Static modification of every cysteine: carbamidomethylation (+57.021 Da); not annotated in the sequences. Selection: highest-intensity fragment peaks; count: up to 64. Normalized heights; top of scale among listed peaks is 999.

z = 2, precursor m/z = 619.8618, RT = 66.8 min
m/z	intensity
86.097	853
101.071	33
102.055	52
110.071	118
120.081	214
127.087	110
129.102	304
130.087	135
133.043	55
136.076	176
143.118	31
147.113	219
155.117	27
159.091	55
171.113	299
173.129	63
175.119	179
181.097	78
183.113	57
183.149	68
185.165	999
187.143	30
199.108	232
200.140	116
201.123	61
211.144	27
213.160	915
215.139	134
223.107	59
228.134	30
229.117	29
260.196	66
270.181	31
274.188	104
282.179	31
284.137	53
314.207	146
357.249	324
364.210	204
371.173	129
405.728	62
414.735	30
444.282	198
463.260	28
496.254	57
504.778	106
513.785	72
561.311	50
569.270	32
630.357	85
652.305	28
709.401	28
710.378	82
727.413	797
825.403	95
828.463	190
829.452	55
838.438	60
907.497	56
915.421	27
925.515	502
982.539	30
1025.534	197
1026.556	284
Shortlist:
1. VLTPTPWSPLK, 99%
Modifications: none | Molecular formula: C60H95N13O15 | Error: +1.6 ppm | Bond coverage: 9 of 10 | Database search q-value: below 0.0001 | Order taken from the database: V1-L2
Fragment ions: 86.097 (immonium L/I), 129.102 (y1-H2O), 130.087 (y1-NH3), 147.113 (y1), 159.091 (immonium W), 171.113 (internal-TP-CO), 181.097 (internal-TP-H2O), 183.149 (internal-PL-CO), 185.165 (a2), 187.143 (internal-LT-CO), 199.108 (internal-TP), 211.144 (internal-PL), 213.160 (b2), 215.139 (internal-LT), 260.196 (y2), 284.137 (internal-PW), 314.207 (b3), 357.249 (y3), 364.210 (y6(2+)), 371.173 (internal-PWS), 405.728 (y7-H2O(2+)), 414.735 (y7(2+)), 444.282 (y4), 463.260 (y8(2+)), 504.778 (y9-H2O(2+)), 513.785 (y9(2+)), 569.270 (internal-PTPWS), 630.357 (y5), 709.401 (y6-H2O), 727.413 (y6), 828.463 (y7), 907.497 (y8-H2O), 925.515 (y8), 1026.556 (y9)

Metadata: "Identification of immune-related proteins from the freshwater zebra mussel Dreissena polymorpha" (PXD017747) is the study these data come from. Species: Dreissena polymorpha. For digestion, trypsin was used. The mass spectrometer used for acquisition was Q Exactive HF.